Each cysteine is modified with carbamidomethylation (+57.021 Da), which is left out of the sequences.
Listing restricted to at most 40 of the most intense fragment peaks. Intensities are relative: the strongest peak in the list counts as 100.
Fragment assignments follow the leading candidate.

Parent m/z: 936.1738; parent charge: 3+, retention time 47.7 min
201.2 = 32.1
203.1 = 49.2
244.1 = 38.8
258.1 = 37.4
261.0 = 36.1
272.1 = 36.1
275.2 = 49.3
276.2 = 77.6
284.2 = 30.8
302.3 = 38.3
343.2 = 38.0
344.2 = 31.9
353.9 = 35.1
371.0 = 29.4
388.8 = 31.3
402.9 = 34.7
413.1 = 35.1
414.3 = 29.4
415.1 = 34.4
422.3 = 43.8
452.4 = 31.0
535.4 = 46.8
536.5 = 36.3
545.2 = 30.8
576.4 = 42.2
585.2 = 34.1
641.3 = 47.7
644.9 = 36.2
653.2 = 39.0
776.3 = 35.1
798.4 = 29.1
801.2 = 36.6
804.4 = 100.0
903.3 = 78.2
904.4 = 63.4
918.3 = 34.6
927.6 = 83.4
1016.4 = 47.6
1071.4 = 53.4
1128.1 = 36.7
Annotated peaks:
y2 275.2
y3 422.3
y4 535.4
y22+++ 798.4
b5 641.3
b6 804.4
b6++ 402.9
b7 903.3
b7++ 452.4
b8 1016.4
Peptide call: RQELNYVLSNSLGFGGHNATLIFKK - probable
Modified residues: none; Chemical formula: C127H200N36O36; Matched intensity: 30%; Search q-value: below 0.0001; Neutral mass: 2805.500 Da

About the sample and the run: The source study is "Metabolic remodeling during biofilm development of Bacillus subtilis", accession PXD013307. The sample analysed here came from Bacillus subtilis subsp. subtilis NCIB 3610 = ATCC 6051 = DSM 10. Sample details: strain: NCIB 3610; material: pellicle biofilm cells; time: 28 h. Proteolysis was carried out with trypsin. How were the ions fragmented? By HCD. MS2 resolution: low (0.5 m/z tolerance).